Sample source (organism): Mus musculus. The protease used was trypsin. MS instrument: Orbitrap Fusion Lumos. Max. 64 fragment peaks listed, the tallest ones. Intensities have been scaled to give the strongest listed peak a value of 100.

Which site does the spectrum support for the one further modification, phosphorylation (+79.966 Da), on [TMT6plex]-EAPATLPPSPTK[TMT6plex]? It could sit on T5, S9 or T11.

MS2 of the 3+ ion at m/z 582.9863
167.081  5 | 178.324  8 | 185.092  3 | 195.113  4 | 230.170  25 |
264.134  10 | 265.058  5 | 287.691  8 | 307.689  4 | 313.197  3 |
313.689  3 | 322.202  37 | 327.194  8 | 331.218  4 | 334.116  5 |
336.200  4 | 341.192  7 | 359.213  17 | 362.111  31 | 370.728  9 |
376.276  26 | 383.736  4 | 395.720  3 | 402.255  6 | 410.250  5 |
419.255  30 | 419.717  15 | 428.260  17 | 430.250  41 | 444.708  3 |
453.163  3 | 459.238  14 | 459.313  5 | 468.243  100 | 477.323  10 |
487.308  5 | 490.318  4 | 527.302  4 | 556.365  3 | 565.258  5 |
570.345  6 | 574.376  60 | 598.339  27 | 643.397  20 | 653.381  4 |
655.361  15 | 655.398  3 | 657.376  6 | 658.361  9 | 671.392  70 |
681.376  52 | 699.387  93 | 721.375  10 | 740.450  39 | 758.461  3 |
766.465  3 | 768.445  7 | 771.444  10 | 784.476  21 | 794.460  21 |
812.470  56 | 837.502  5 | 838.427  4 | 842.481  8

The location is S9: [TMT6plex]-EAPATLPPS[Phospho]PTK[TMT6plex]. Looking at y3^2 at 287.691, y2 at 477.323 and y3 at 574.376, the match is with S9, not with T11. y6^2 at 468.243, b5 at 699.387 and b6 at 812.470 will fit S9 but will not fit T5.

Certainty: very high
Peaks accounted for:
m/z 195.113: internal-PP
m/z 230.170: tag ion
m/z 265.058: internal-PS[Phospho]
m/z 287.691: y3^2
m/z 322.202: y4-H3PO4^2
m/z 331.218: a1
m/z 359.213: b1
m/z 362.111: internal-PPS[Phospho]
m/z 370.728: y5-H3PO4^2
m/z 376.276: y1
m/z 402.255: a2
m/z 419.255: y6-H3PO4^2
m/z 419.717: y5^2
m/z 430.250: b2
m/z 459.238: y6-H2O^2
m/z 459.313: y2-H2O
m/z 468.243: y6^2
m/z 477.323: y2
m/z 527.302: b3
m/z 556.365: y3-H2O
m/z 570.345: a4
m/z 574.376: y3
m/z 598.339: b4
m/z 643.397: y4-H3PO4
m/z 671.392: a5
m/z 681.376: b5-H2O
m/z 699.387: b5
m/z 740.450: y5-H3PO4
m/z 784.476: a6
m/z 794.460: b6-H2O
m/z 812.470: b6
m/z 837.502: y6-H3PO4
m/z 838.427: y5